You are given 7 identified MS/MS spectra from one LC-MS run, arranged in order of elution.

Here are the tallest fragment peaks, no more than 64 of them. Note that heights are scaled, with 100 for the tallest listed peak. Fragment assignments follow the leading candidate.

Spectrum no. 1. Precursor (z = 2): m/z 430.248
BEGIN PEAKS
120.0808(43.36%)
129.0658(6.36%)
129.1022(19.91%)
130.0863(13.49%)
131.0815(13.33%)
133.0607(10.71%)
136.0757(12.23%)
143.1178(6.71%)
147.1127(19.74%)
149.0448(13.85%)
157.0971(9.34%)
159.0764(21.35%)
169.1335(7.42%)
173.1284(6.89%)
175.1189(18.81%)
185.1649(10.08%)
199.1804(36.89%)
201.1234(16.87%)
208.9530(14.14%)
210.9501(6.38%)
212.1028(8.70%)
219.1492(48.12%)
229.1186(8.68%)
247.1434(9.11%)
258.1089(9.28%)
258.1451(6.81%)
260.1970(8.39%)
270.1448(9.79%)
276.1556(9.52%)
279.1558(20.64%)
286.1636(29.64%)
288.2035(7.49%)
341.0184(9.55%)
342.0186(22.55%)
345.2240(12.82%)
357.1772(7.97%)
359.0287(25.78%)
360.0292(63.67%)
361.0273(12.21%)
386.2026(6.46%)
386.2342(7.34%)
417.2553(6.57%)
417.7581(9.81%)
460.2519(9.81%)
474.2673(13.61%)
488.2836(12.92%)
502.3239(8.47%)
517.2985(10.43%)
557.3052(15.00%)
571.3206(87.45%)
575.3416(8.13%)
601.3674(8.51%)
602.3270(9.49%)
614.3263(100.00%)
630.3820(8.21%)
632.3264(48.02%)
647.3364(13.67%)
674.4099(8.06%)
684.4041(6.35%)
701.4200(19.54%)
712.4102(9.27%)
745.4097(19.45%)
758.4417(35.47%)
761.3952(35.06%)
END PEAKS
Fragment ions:
| m/z | ion |
|---|---|
| 147.1127 | y1 |
| 260.1970 | y2 |
| 502.3239 | y4 |
| 630.3820 | y5 |
| 701.4200 | y6 |
| 758.4417 | y7 |
| 159.0764 | b2 |
| 129.1022 | y1-18 |
| 130.0863 | y1-17 |
| 212.1028 | b3-18 |
| 131.0815 | a2 |
Proposed sequence: TGAQELLK
Assignment confidence: fairly high, 90%
Other candidates: -
Modifications: none
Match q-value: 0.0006
Residues the ladder does not order: E5-L6

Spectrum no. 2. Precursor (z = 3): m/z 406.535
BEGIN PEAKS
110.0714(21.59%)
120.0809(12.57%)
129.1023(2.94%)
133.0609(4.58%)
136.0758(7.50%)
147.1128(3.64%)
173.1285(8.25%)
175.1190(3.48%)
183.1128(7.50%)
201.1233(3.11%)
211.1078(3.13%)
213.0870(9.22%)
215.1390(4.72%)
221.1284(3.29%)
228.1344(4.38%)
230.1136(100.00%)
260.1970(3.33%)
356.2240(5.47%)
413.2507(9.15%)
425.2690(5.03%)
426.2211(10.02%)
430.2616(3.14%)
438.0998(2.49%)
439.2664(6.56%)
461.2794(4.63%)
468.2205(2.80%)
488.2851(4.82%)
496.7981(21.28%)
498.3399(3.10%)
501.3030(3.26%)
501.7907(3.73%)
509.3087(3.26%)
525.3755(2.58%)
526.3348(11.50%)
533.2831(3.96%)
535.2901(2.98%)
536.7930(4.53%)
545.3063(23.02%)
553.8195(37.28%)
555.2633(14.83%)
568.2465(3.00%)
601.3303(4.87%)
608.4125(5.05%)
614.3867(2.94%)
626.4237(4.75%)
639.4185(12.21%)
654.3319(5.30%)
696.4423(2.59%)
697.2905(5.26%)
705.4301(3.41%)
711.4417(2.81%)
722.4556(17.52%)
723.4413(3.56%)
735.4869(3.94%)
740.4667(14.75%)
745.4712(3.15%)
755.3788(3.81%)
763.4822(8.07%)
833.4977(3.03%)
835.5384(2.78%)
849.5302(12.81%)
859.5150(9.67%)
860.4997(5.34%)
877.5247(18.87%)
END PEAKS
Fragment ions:
| m/z | ion |
|---|---|
| 175.1190 | y1 |
| 426.2211 | y4 |
| 555.2633 | y5 |
| 654.3319 | y6 |
| 755.3788 | y7 |
| 110.0714 | immonium H |
| 120.0809 | immonium F |
Proposed sequence: ESVFTVEGGHR
Assignment confidence: fairly high, 90%
Other candidates: -
Modifications: none
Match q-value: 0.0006
Residues the ladder does not order: E1-F4, G8-H10

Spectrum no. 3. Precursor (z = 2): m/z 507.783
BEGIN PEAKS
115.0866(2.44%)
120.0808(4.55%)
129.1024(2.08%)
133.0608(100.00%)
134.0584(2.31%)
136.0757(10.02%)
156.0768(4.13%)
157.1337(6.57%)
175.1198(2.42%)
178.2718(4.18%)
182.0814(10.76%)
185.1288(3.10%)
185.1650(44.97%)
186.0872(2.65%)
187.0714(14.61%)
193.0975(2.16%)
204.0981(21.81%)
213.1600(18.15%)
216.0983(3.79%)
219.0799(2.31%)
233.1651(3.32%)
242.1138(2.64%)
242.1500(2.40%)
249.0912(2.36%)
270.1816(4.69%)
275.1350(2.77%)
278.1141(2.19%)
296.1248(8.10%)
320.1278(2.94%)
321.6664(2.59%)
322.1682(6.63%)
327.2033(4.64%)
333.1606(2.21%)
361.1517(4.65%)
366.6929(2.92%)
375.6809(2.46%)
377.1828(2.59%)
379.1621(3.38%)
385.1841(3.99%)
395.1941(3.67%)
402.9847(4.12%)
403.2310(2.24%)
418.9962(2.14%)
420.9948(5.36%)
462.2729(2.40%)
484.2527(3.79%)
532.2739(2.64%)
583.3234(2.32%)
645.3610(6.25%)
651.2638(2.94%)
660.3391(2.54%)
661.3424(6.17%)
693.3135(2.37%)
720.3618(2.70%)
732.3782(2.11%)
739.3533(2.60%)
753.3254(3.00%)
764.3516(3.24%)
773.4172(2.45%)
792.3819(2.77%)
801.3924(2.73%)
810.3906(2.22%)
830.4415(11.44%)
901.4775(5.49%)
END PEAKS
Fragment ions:
| m/z | ion |
|---|---|
| 175.1198 | y1 |
| 403.2310 | y3 |
| 532.2739 | y4 |
| 645.3610 | y5 |
| 773.4172 | y6 |
| 901.4775 | y7 |
| 242.1500 | b2 |
Proposed sequence: LQQLEEVR
Assignment confidence: fairly high, 90%
Other candidates: -
Modifications: none
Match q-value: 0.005
Residues the ladder does not order: E6-V7

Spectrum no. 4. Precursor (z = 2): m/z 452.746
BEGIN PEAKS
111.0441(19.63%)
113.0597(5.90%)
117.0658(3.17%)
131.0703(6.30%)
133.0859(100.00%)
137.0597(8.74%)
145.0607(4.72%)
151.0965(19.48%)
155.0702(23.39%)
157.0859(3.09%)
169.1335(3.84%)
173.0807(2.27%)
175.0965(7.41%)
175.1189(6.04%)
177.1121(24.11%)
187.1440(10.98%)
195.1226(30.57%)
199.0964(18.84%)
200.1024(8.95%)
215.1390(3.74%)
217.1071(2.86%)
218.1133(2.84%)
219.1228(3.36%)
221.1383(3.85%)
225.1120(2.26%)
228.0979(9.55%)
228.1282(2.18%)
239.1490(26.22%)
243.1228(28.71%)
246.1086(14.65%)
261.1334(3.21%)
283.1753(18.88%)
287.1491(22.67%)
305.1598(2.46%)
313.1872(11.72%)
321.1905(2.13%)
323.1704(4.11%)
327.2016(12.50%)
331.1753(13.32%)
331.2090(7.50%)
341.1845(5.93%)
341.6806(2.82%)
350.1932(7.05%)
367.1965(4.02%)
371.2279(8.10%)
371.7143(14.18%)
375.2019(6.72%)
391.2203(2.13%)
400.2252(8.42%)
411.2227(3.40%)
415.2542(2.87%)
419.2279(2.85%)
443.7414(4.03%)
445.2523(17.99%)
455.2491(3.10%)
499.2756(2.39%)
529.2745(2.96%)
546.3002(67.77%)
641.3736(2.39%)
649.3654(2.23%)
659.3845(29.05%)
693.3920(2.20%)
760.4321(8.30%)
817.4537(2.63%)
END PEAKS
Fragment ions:
| m/z | ion |
|---|---|
| 175.1189 | y1 |
| 546.3002 | y5 |
| 659.3845 | y6 |
| 817.4537 | y8 |
| 246.1086 | b3 |
| 529.2745 | y5-17 |
| 641.3736 | y6-18 |
| 321.1905 | y6-18^2+ |
| 400.2252 | y8-18^2+ |
| 228.0979 | b3-18 |
| 341.1845 | b4-18 |
| 218.1133 | a3 |
| 443.7414 | p-18^2+ |
Proposed sequence: SASLDGAKR
Assignment confidence: fairly high, 90%
Other candidates: -
Modifications: none
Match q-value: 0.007
Residues the ladder does not order: A2-S3, D5-K8

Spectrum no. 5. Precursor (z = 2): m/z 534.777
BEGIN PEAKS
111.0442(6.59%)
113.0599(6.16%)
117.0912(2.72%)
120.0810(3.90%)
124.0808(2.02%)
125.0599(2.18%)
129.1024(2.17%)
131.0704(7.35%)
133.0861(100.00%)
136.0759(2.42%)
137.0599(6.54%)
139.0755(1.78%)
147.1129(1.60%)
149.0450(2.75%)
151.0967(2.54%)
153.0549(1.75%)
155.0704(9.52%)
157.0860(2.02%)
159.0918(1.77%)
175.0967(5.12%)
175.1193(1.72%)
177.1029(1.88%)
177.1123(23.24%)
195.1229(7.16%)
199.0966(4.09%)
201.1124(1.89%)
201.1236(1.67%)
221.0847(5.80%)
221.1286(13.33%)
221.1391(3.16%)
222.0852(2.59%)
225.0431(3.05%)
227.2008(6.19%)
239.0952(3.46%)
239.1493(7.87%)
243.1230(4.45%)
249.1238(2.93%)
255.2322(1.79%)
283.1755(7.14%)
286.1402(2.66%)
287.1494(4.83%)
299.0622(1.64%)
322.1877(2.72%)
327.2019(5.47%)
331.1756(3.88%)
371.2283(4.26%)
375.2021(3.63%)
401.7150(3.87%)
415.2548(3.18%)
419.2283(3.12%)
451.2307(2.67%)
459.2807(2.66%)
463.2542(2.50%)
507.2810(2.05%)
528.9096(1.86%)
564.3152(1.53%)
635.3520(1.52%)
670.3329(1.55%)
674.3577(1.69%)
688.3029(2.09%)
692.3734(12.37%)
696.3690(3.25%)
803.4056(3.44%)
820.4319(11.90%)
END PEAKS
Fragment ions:
| m/z | ion |
|---|---|
| 175.1193 | y1 |
| 322.1877 | y2 |
| 451.2307 | y3 |
| 564.3152 | y4 |
| 635.3520 | y5 |
| 692.3734 | y6 |
| 820.4319 | y7 |
| 249.1238 | b2 |
| 674.3577 | y6-18 |
| 803.4056 | y7-17 |
| 401.7150 | y7-18^2+ |
| 221.1286 | a2 |
| 120.0810 | immonium F |
Proposed sequence: TFQGALEFR
Assignment confidence: high, 99%
Other candidates: -
Modifications: none
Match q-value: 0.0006
Residues the ladder does not order: T1-F2

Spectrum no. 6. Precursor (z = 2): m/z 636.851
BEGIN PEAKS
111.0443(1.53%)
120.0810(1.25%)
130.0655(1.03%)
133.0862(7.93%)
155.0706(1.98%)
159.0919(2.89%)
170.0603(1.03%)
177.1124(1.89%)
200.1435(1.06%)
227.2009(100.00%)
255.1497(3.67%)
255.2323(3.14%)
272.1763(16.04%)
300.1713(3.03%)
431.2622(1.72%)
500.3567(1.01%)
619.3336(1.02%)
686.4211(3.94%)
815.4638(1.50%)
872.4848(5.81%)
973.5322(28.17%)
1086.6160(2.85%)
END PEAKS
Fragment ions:
| m/z | ion |
|---|---|
| 500.3567 | y4 |
| 686.4211 | y6 |
| 815.4638 | y7 |
| 872.4848 | y8 |
| 973.5322 | y9 |
| 1086.6160 | y10 |
| 300.1713 | b2 |
| 272.1763 | a2 |
| 159.0919 | immonium W |
Proposed sequence: WITGEGEIVLR
Assignment confidence: high, 99%
Other candidates: -
Modifications: none
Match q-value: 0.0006
Residues the ladder does not order: G6-E7, I8-R11

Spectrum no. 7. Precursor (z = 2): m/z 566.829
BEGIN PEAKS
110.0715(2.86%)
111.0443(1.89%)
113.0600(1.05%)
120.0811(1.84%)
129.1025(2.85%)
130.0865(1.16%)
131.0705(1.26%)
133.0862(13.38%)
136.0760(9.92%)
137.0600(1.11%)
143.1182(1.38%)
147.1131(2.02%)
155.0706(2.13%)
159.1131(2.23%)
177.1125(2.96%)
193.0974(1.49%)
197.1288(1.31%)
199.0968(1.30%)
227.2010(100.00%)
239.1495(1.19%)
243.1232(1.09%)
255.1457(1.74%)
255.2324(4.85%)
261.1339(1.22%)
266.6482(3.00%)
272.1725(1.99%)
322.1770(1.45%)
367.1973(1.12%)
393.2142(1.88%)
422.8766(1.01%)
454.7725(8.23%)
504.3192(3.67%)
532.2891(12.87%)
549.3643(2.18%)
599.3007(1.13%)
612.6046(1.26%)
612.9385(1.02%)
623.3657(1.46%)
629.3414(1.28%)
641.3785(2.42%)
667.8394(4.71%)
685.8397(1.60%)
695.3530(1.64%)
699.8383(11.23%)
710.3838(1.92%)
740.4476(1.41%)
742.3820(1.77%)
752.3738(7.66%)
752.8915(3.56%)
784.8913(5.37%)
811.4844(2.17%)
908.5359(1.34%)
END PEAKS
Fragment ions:
| m/z | ion |
|---|---|
| 147.1131 | y1 |
| 504.3192 | y4 |
| 641.3785 | y5 |
| 740.4476 | y6 |
| 811.4844 | y7 |
| 908.5359 | y8 |
| 454.7725 | y8^2+ |
| 322.1770 | b3 |
| 393.2142 | b4 |
| 629.3414 | b6 |
| 129.1025 | y1-18 |
| 130.0865 | y1-17 |
| 197.1288 | a2 |
| 110.0715 | immonium H |
| 120.0811 | immonium F |
Proposed sequence: (pyro)-QLPAVHPLFK
Assignment confidence: fairly high, 90%
Other candidates: -
Modifications: cyclisation to pyroglutamate on the N-terminus
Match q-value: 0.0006
Residues the ladder does not order: Q1-L2, P7-F9

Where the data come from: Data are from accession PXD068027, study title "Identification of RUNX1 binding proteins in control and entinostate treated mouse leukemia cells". In terms of species, the sample is from Mus musculus. Sample details: strain: CM+ leukemia cells (Cbfb+/56M, Mx1-Cre+), mixed C57BL/6;129S background; material: leukemia cells, nuclear lysate; health: acute myeloid leukemia; treatment: entinostat; time: 24 h; extract: anti-RUNX1 immunoprecipitation. Peptides were generated by digestion with trypsin. Tandem mass spectra were obtained on Orbitrap Fusion Lumos by means of HCD fragmentation.